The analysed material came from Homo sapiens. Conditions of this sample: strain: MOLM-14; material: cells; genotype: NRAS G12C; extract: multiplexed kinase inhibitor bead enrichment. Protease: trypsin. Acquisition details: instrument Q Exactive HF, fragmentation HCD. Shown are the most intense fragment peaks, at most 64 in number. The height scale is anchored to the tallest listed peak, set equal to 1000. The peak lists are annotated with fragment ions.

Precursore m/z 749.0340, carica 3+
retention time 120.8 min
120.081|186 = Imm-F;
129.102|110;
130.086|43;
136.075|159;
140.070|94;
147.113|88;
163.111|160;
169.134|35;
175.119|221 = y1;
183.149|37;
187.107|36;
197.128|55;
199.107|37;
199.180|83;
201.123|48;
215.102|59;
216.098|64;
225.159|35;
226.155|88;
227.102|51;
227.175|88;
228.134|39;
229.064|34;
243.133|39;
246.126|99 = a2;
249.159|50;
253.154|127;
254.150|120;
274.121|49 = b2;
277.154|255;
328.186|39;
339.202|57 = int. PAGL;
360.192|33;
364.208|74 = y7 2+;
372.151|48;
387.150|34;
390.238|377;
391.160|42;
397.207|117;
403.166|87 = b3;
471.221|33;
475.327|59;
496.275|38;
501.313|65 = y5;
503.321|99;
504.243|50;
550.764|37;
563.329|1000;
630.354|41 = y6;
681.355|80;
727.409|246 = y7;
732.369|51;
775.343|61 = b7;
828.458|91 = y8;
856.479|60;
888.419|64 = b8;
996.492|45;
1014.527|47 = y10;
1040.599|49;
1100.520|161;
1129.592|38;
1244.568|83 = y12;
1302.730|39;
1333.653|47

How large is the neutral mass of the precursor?
With 1.00728 as the proton mass, (m/z − 1.00728) × 3 = 2244.080 Da.

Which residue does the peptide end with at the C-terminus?
Arginine, written R.

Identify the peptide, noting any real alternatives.
C(+57.02)IEFPAGLIDDGETPEAAALR
Reliability: 99%

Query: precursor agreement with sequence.
Theory gives m/z 749.0317; the error is then +3.1 ppm.

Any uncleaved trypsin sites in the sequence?
It has none.

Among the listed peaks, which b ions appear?
b2, b3, b7 and b8.

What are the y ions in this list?
y1, y5, y6, y7, y8, y10 and y12.